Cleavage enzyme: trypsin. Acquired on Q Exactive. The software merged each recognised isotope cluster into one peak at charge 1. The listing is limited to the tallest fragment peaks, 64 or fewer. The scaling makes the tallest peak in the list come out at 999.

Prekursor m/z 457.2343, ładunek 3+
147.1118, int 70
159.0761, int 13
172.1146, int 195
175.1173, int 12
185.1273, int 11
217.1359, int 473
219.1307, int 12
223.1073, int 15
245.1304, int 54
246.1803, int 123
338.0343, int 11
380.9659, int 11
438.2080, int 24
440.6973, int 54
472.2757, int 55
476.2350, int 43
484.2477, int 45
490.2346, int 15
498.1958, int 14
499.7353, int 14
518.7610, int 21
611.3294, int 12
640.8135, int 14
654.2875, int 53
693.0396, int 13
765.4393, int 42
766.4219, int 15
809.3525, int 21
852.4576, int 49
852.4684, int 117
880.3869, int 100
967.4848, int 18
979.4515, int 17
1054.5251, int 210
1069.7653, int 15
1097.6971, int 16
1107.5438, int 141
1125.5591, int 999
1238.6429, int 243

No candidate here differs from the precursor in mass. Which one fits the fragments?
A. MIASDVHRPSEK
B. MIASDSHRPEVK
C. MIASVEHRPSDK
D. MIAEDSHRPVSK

B fits best. b and y ions that find a matching peak: 8 for A, 11 for B, 7 for C and 5 for D.

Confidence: 0.99
Ions assigned: 147.11 y_1, 246.18 y_2, 472.28 y_4, 765.44 y_6, 852.47 y_7, 967.48 y_8, 484.25 y_8++, 1054.53 y_9, 1125.56 y_10, 1238.64 y_11, 245.13 b_2, 518.76 y_9-H2O++, 1107.54 y_10-H2O, 217.14 a_2, 159.08 int(AS), 185.13 int(IA)